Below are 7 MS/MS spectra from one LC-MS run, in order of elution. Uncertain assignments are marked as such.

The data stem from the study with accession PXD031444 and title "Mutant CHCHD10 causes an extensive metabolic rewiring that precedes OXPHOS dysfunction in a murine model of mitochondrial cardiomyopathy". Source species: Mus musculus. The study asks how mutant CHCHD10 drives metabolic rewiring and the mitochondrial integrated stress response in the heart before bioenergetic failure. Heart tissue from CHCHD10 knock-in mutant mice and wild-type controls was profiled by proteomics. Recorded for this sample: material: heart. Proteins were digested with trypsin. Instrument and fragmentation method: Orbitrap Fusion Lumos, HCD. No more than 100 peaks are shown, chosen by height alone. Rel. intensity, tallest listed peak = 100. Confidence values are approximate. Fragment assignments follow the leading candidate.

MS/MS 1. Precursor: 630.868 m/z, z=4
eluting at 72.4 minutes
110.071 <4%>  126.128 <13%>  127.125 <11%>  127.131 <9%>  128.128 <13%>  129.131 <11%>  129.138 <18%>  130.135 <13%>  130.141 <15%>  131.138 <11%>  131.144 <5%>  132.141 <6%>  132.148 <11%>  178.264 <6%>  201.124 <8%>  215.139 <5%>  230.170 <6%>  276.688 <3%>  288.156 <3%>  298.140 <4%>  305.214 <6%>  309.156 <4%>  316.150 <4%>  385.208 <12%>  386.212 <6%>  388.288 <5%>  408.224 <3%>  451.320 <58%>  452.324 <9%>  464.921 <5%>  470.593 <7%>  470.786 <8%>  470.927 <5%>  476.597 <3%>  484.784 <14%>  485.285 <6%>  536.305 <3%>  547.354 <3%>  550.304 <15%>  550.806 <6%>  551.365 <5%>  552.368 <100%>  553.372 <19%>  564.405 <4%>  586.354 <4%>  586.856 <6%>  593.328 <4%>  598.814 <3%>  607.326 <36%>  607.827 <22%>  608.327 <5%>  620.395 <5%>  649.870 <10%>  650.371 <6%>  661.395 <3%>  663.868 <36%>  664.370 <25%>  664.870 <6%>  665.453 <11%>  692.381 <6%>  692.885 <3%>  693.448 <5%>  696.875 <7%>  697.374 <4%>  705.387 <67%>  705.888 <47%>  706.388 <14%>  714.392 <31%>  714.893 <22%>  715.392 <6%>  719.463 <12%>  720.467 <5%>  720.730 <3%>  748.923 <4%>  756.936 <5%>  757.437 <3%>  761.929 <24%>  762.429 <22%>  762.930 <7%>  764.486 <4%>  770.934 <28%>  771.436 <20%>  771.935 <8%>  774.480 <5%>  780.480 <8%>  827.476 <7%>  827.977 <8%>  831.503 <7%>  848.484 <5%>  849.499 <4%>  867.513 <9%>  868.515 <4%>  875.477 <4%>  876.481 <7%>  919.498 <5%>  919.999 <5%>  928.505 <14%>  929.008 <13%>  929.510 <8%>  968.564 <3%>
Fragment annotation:
y1: 451.320
y2: 552.368
y2^2: 276.688
y3: 665.453
y4: 780.480
y5: 867.513
b2: 547.354
b4: 661.395
b5: 774.480
b6: 831.503
b7: 968.564
b7^2: 484.784
b8^2: 550.304
b9^2: 607.326
b10^2: 663.868
b11^2: 714.392
b11^3: 476.597
b12^2: 770.934
b13^2: 827.476
b15^2: 928.505
y5-H2O: 849.499
b9-NH3^2: 598.814
b11-H2O^2: 705.387
b12-H2O^2: 761.929
b15-H2O^2: 919.498
LS internal: 201.124
IT internal: 215.139
LSD-H2O internal: 298.140
LSD internal: 316.150
immonium H: 110.071
tag ion: 305.214
reporter: 126.128
reporter: 127.125
reporter: 127.131
reporter: 128.128
reporter: 129.131
reporter: 129.138
reporter: 130.135
reporter: 130.141
reporter: 131.138
reporter: 131.144
reporter: 132.141
reporter: 132.148
y1 13C: 452.324
b7^2 13C: 485.285
b8^2 13C: 550.806
y2 13C: 553.372
b9^2 13C: 607.827
b9^2 13C2: 608.327
b10^2 13C: 664.370
b10^2 13C2: 664.870
b11-H2O^2 13C: 705.888
b11-H2O^2 13C2: 706.388
b11^2 13C: 714.893
b11^2 13C2: 715.392
b12-H2O^2 13C: 762.429
b12-H2O^2 13C2: 762.930
b12^2 13C: 771.436
b12^2 13C2: 771.935
b13^2 13C: 827.977
y5 13C: 868.515
b15-H2O^2 13C: 919.999
b15^2 13C: 929.008
b15^2 13C2: 929.510
ID: K(tmtpro)NGGLGHMNITLLSDITK(tmtpro) (confidence 70%) / (tmtpro)-KNGGLGHMNITLLSDITK(tmtpro) (confidence 30%)

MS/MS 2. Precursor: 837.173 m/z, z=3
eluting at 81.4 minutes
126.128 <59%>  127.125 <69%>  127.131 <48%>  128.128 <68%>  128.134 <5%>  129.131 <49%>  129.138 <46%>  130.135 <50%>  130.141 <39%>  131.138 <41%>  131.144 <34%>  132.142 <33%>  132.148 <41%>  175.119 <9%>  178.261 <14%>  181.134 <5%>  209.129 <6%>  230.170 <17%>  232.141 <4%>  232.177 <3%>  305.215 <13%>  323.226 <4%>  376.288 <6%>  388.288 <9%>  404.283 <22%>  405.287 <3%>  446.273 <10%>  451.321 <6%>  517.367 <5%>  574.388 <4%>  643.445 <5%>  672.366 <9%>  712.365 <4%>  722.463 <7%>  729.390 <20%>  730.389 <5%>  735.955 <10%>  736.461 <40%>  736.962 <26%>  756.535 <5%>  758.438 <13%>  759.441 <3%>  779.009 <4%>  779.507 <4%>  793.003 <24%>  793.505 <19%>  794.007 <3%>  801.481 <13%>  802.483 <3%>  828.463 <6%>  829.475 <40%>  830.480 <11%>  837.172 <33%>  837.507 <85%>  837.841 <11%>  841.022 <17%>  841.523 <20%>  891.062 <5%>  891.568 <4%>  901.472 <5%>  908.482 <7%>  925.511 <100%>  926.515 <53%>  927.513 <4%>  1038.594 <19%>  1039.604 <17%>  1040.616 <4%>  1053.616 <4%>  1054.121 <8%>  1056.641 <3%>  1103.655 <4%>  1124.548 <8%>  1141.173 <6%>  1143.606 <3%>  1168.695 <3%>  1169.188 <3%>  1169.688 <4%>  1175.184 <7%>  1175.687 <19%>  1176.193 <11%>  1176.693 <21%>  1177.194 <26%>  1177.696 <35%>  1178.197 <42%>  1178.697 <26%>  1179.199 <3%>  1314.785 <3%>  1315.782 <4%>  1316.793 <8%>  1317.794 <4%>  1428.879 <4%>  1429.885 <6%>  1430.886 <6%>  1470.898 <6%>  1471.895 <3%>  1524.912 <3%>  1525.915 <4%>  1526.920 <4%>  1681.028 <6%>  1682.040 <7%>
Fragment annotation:
y1: 175.119
y2: 232.141
y4: 446.273
y6: 672.366
y7: 729.390
y8: 828.463
y9: 925.511
y10: 1038.594
y11: 1470.898
y11^2: 735.955
y13: 1681.028
y13^2: 841.022
y18^2: 1053.616
b1: 404.283
b2: 517.367
b5: 758.438
b6: 829.475
b9^2: 736.461
b10^2: 793.003
b11: 1682.040
b11^2: 841.523
b12^2: 891.062
y7-NH3: 712.365
y9-NH3: 908.482
a1: 376.288
a6: 801.481
precursor^3: 837.172
PIK(tmtpro) internal: 643.445
PIK(tmtpro)I internal: 756.535
tag ion: 305.215
reporter: 126.128
reporter: 127.125
reporter: 127.131
reporter: 128.128
reporter: 128.134
reporter: 129.131
reporter: 129.138
reporter: 130.135
reporter: 130.141
reporter: 131.138
reporter: 131.144
reporter: 132.142
reporter: 132.148
b1 13C: 405.287
y7 13C: 730.389
b9^2 13C: 736.962
b5 13C: 759.441
b10^2 13C: 793.505
b10^2 13C2: 794.007
a6 13C: 802.483
b6 13C: 830.480
precursor^3 13C: 837.507
precursor^3 13C2: 837.841
b12^2 13C: 891.568
y9 13C: 926.515
y9 13C2: 927.513
y10 13C: 1039.604
y10 13C2: 1040.616
y18^2 13C: 1054.121
y11 13C: 1471.895
ID: (tmtpro)-VLD(-h2o)SGAPIK(tmtpro)IPVGPETLGR (confidence 55%) / (tmtpro)-VLDS(-h2o)GAPIK(tmtpro)IPVGPETLGR (confidence 35%)

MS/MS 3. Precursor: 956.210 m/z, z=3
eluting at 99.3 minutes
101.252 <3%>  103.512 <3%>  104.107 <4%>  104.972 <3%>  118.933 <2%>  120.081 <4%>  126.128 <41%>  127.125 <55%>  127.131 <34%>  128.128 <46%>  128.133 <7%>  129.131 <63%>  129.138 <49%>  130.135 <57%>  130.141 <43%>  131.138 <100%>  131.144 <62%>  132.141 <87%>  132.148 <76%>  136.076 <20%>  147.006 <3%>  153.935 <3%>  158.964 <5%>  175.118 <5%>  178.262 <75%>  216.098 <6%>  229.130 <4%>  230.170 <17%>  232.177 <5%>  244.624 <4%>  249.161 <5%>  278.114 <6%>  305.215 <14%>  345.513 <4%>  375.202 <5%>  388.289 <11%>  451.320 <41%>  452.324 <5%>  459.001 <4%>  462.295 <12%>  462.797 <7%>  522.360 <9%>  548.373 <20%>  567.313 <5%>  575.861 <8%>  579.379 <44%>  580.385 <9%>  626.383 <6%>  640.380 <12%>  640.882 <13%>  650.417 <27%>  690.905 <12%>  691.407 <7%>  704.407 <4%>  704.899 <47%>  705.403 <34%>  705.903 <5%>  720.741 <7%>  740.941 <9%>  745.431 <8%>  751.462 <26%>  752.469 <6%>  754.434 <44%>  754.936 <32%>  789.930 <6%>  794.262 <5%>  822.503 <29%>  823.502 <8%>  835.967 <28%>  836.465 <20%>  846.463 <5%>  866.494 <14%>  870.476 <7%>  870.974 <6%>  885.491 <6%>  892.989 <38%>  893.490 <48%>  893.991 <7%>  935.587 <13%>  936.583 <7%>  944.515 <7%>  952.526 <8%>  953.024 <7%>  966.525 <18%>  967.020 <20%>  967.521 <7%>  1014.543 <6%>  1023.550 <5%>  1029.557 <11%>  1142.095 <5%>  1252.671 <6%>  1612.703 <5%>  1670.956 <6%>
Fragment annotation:
y1: 451.320
y2: 522.360
y3: 579.379
y4: 650.417
y5: 751.462
y6: 822.503
y7: 935.587
b3^2: 462.295
b5^2: 575.861
b6^2: 640.380
b7^2: 704.899
b8^2: 754.434
b9^2: 835.967
b10^2: 892.989
b11^2: 966.525
b8-H2O^2: 745.431
b12-NH3^2: 1014.543
YN internal: 278.114
NFL internal: 375.202
immonium F: 120.081
immonium Y: 136.076
tag ion: 305.215
reporter: 126.128
reporter: 127.125
reporter: 127.131
reporter: 128.128
reporter: 128.133
reporter: 129.131
reporter: 129.138
reporter: 130.135
reporter: 130.141
reporter: 131.138
reporter: 131.144
reporter: 132.141
reporter: 132.148
y1 13C: 452.324
b3^2 13C: 462.797
y3 13C: 580.385
b6^2 13C: 640.882
b7^2 13C: 705.403
b7^2 13C2: 705.903
y5 13C: 752.469
b8^2 13C: 754.936
y6 13C: 823.502
b9^2 13C: 836.465
b10^2 13C: 893.490
b10^2 13C2: 893.991
y7 13C: 936.583
b11^2 13C: 967.020
b11^2 13C2: 967.521
ID: (tmtpro)-AK(tmtpro)DINQ(deam)EVYNFLATAGAK(tmtpro) (confidence 75%) / (tmtpro)-AK(tmtpro)DIN(deam)QEVYNFLATAGAK(tmtpro) (confidence 25%)

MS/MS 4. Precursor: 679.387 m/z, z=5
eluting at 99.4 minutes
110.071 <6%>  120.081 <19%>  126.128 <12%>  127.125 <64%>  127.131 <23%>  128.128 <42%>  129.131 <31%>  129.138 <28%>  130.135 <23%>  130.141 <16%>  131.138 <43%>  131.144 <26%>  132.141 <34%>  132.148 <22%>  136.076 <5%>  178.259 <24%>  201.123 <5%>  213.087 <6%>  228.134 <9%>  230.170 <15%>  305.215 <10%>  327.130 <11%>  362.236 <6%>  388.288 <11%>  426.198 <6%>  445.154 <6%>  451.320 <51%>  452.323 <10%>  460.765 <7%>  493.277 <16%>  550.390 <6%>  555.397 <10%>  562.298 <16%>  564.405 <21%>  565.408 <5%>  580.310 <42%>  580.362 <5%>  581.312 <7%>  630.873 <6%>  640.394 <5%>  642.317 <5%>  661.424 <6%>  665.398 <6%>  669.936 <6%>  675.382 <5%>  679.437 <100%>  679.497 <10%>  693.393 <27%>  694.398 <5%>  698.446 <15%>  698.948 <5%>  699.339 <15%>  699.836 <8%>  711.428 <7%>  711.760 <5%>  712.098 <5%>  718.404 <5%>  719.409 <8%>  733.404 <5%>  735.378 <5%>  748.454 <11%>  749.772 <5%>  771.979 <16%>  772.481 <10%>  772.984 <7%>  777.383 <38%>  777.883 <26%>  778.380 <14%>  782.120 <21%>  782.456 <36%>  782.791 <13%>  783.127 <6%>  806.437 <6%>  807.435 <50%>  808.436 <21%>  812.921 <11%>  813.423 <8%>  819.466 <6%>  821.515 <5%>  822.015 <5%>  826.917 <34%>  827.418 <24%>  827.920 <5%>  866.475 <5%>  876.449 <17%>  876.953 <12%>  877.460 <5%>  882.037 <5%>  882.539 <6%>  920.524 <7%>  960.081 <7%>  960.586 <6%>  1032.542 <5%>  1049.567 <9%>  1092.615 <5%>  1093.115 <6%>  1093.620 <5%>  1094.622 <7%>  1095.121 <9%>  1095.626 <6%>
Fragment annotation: no ion series assigned
ID: unknown

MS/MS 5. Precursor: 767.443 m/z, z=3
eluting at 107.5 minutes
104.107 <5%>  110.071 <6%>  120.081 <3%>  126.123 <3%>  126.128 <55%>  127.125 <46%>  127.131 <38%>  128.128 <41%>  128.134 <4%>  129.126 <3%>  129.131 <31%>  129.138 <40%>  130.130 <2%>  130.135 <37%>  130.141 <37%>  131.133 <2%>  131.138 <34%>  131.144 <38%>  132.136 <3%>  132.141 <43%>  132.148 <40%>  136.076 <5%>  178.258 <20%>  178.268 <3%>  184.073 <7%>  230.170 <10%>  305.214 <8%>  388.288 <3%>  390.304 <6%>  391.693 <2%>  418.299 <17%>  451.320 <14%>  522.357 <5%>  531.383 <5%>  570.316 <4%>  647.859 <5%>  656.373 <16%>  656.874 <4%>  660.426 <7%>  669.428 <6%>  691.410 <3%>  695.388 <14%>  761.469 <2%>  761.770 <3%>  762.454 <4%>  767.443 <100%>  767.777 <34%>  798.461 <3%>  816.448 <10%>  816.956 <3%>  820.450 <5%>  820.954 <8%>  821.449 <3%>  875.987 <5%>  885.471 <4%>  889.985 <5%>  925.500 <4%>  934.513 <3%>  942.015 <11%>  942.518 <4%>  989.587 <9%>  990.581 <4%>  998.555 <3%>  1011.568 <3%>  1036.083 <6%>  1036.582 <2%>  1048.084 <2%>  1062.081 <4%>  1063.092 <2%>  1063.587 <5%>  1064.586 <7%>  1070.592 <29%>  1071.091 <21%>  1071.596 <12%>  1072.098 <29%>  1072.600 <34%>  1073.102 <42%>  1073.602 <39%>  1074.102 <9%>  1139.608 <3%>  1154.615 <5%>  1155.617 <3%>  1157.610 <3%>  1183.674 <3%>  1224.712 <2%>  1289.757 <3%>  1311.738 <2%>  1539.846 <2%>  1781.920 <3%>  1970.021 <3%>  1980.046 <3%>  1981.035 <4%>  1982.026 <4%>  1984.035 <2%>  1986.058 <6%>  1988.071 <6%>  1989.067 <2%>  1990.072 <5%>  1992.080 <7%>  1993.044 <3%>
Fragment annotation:
y1: 451.320
y2: 522.357
y3: 669.428
y4: 820.450
y6: 1070.592
y7: 1183.674
y8: 1311.738
y8^2: 656.373
y10: 1539.846
y11^2: 820.954
y12^2: 885.471
y13^2: 942.015
b1: 418.299
b2: 531.383
b3: 660.426
b4: 761.469
b6: 989.587
b11^2: 816.448
b12^2: 889.985
b13^2: 925.500
y8-NH3^2: 647.859
a1: 390.304
precursor-NH3^3: 761.770
precursor^3: 767.443
immonium H: 110.071
immonium F: 120.081
tag ion: 305.214
reporter: 126.123
reporter: 126.128
reporter: 127.125
reporter: 127.131
reporter: 128.128
reporter: 128.134
reporter: 129.126
reporter: 129.131
reporter: 129.138
reporter: 130.130
reporter: 130.135
reporter: 130.141
reporter: 131.133
reporter: 131.138
reporter: 131.144
reporter: 132.136
reporter: 132.141
reporter: 132.148
y8^2 13C: 656.874
precursor^3 13C: 767.777
b11^2 13C: 816.956
y11^2 13C: 821.449
y13^2 13C: 942.518
y6 13C: 1071.596
ID: (tmtpro)-LLETIDQLHLEFAK(tmtpro) + a sodium ion in place of a proton (+21.982 Da) (site open) (confidence 90%)

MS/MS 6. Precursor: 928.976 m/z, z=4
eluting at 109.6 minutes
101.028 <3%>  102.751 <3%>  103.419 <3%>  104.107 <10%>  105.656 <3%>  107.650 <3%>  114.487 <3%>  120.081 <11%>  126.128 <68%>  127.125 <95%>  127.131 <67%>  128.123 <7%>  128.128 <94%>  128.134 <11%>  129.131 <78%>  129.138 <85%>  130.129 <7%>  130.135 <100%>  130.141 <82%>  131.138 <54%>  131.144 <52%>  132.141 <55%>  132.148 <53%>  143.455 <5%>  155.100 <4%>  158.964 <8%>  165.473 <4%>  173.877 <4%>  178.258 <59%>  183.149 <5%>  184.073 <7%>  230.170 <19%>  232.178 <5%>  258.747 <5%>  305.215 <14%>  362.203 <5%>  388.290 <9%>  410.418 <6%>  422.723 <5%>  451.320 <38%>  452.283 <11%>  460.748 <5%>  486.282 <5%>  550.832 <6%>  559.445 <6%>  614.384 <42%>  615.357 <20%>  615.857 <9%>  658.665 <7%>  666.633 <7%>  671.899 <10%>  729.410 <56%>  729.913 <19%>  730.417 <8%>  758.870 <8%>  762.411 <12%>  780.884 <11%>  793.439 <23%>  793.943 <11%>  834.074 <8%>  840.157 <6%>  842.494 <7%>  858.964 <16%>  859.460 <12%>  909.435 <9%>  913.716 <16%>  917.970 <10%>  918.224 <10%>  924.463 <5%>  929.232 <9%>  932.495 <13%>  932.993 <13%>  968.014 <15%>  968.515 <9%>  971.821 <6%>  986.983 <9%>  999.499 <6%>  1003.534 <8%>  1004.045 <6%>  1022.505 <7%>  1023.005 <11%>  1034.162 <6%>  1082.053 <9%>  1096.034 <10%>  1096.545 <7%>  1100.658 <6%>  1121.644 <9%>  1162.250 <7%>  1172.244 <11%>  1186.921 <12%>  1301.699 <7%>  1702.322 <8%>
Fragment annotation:
y1: 451.320
y2: 614.384
y3: 729.410
y4: 842.494
b1: 452.283
b4: 1100.658
b4^2: 550.832
b5^2: 615.357
b6^2: 671.899
immonium F: 120.081
tag ion: 305.215
reporter: 126.128
reporter: 127.125
reporter: 127.131
reporter: 128.123
reporter: 128.128
reporter: 128.134
reporter: 129.131
reporter: 129.138
reporter: 130.129
reporter: 130.135
reporter: 130.141
reporter: 131.138
reporter: 131.144
reporter: 132.141
reporter: 132.148
b5^2 13C: 615.857
y3 13C: 730.417
ID: (tmtpro)-FSK(tmtpro)EEIDQM(ox)FAAFPPDVTGNLDYK(tmtpro) plus a sodium ion in place of a proton (+21.982 Da), site not determined (confidence 35%)

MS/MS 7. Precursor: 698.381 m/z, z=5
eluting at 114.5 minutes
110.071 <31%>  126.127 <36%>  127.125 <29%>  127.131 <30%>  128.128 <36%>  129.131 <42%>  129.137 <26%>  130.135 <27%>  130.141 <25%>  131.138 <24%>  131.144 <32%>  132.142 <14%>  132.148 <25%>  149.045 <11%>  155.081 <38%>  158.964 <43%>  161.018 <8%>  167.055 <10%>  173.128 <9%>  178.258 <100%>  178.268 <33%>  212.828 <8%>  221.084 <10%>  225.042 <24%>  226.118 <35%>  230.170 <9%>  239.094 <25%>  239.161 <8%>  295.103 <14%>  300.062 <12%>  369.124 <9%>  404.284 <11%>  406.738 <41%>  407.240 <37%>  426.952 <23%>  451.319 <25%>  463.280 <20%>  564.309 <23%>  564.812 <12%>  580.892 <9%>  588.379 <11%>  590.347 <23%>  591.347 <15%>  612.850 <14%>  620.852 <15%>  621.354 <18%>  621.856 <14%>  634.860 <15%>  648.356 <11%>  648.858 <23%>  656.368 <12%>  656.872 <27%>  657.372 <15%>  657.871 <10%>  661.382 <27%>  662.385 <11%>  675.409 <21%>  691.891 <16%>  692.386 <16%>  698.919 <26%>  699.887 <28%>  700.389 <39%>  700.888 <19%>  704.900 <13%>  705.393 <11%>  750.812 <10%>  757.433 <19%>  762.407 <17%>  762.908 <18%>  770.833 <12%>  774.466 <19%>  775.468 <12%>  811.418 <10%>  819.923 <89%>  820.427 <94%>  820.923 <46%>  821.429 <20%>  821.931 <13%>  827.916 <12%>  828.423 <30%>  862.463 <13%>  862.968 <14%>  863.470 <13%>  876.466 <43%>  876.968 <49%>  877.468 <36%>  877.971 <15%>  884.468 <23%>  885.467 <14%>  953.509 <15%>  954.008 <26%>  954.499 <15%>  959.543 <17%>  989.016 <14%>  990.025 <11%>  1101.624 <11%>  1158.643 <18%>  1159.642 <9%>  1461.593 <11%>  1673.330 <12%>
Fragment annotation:
y1: 451.319
y3: 675.409
y4^2: 406.738
y5^2: 463.280
y7^2: 564.309
y8^2: 620.852
y9^2: 656.368
b1: 404.284
b3: 590.347
b4: 661.382
b5: 774.466
b7: 959.543
b9: 1101.624
b10: 1158.643
b11^2: 648.356
b12^2: 704.900
b13^2: 762.407
b14^2: 819.923
b15^2: 876.466
b17^2: 953.509
b18^2: 989.016
b14-NH3^2: 811.418
PGA internal: 226.118
immonium H: 110.071
reporter: 126.127
reporter: 127.125
reporter: 127.131
reporter: 128.128
reporter: 129.131
reporter: 129.137
reporter: 130.135
reporter: 130.141
reporter: 131.138
reporter: 131.144
reporter: 132.142
reporter: 132.148
y4^2 13C: 407.240
y7^2 13C: 564.812
b3 13C: 591.347
y8^2 13C: 621.354
y8^2 13C2: 621.856
b4 13C: 662.385
b13^2 13C: 762.908
b5 13C: 775.468
b14^2 13C: 820.427
b14^2 13C2: 820.923
b14^2 13C3: 821.429
b15^2 13C: 876.968
b15^2 13C2: 877.468
b15^2 13C3: 877.971
b17^2 13C: 954.008
b10 13C: 1159.642
ID: (tmtpro)-VADALANAAGHLDDLPGALSALSDLHAH(ox)K(tmtpro) (confidence 35%) / (tmtpro)-VADALANAAGHLDDLPGALSALSDLH(ox)AHK(tmtpro) (confidence 15%)